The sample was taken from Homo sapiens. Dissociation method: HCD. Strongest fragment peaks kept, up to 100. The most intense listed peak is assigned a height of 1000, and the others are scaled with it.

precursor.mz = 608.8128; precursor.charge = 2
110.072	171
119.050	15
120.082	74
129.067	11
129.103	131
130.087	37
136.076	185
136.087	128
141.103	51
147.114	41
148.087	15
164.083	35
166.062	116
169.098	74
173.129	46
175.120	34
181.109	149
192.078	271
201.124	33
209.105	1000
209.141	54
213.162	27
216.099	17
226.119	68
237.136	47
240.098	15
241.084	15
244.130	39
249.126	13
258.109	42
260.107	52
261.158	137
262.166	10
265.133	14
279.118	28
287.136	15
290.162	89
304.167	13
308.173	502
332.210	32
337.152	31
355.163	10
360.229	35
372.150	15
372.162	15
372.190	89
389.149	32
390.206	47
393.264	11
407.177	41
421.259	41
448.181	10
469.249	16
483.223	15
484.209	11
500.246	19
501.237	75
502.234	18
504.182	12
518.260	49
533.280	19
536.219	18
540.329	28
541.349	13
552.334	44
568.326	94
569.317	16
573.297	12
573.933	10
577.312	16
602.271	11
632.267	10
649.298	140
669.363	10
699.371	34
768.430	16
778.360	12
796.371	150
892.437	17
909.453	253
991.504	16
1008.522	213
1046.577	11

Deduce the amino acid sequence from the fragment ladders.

The precursor has m/z 608.8128 and charge 2+, which gives a neutral mass of 1215.611 Da.

Start at 19.018 (water plus a proton) and follow the y series from the C-terminus:
y1 147.114: +128.096 = K
y2 261.158: +114.044 = N
y3 390.206: +129.048 = E
y4 518.260: +128.054 = Q
y5 649.298: +131.038 = M
y6 796.371: +147.073 = F
y7 909.453: +113.082 = L/I
y8 1008.522: +99.069 = V
Spacing between the final y ion and MH+: 208.10 = a gap consistent with A + H

Series: b; read from: N-terminus; start: a proton (1.007):
b2 209.105: +208.098 = a gap consistent with A + H
b3 308.173: +99.068 = V
b4 421.259: +113.086 = L/I
b5 568.326: +147.067 = F
b6 699.371: +131.045 = M

Putting the steps together: (208.098 Da)VLFMQENK. This is not a full sequence. Each L may be isoleucine.

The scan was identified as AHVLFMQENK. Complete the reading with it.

AH weighs 208.096, for the gap of 208.098.
The whole peptide comes to 1215.607 Da, against 1215.611 measured.

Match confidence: 99%
Annotation: 209.105 = b2, 308.173 = b3, 909.453 = y7, 1008.522 = y8, 110.072 = imm(H), 796.371 = y6, 181.109 = a2, 649.298 = y5, 261.158 = y2, 129.103 = y1-18, 568.326 = b5, 290.162 = b3-18, 372.190 = y3-18, 501.237 = y4-17, 120.082 = imm(F), 209.141 = internal-HV-28, 260.107 = internal-MQ, 518.260 = y4, 237.136 = internal-HV, 390.206 = y3, 258.109 = internal-QE, 407.177 = internal-FMQ, 147.114 = y1, 421.259 = b4, 244.130 = y2-17, 130.087 = y1-17, 360.229 = internal-VLF, 699.371 = b6, 389.149 = internal-MQE, 279.118 = internal-FM, 540.329 = a5, 213.162 = internal-VL, 500.246 = y4-18, 536.219 = internal-FMQE, 892.437 = y7-17, 991.504 = y8-17, 240.098 = internal-QE-18, 573.297 = y9(2+), 778.360 = y6-18, 393.264 = a4, 632.267 = y5-17